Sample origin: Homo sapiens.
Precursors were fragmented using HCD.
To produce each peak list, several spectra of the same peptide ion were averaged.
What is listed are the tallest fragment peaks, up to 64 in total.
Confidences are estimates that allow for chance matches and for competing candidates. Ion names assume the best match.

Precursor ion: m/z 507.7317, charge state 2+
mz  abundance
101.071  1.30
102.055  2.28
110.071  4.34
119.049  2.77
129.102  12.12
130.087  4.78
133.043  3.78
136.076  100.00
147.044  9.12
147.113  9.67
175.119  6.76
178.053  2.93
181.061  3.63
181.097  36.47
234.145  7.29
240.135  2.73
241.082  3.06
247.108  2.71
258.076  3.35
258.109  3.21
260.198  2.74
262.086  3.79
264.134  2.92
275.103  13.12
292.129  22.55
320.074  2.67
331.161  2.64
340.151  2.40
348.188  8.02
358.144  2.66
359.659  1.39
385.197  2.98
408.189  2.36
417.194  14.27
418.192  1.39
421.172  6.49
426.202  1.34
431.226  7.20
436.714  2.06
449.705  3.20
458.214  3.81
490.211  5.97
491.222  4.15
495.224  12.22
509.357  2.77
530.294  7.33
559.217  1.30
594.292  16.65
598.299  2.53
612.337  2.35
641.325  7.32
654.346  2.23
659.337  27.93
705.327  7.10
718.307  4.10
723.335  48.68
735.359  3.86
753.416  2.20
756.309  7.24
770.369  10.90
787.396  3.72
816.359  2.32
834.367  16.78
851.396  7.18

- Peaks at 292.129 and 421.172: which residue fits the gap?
  Peak-to-peak difference 129.043; matches glutamate (E), residue mass 129.043.

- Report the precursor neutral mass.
  That works out to 1013.449 Da: (m/z − 1.00728) × 2.

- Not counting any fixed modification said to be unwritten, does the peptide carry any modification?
  Yes, oxidation on M5.

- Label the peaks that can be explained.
  Y immonium 136.076 | y(6) 723.335 | y(6)-64 659.337 | b(2) 292.129 | y(7)-17 834.367 | y(5) 594.292 | y(7)-18^2+ 417.194 | b(2)-17 275.103 | y(4) 495.224 | y(1)-18 129.102 | y(1) 147.113 | y(3) 348.188 | y(5)-64 530.294 | y(2) 234.145 | y(4)-64 431.226 | y(7) 851.396 | y(6)-18 705.327 | b(3) 421.172 | y(1)-17 130.087 | M(ox)N internal 262.086 | y(7)-64 787.396 | QE internal 258.109 | a(2) 264.134 | VM(ox) internal 247.108 | y(3)-17 331.161 | E immonium 102.055 | y(7)^2+ 426.202 | Q immonium 101.071

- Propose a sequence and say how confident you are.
  YQEVM(ox)NSK (secure)

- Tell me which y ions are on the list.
  y1, y2, y3, y4, y5, y6 and y7.

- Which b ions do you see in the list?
  b2 and b3.

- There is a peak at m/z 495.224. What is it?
  The m/z 495.224 peak is y(4), meaning the last 4 residues (MNSK), charge 1+.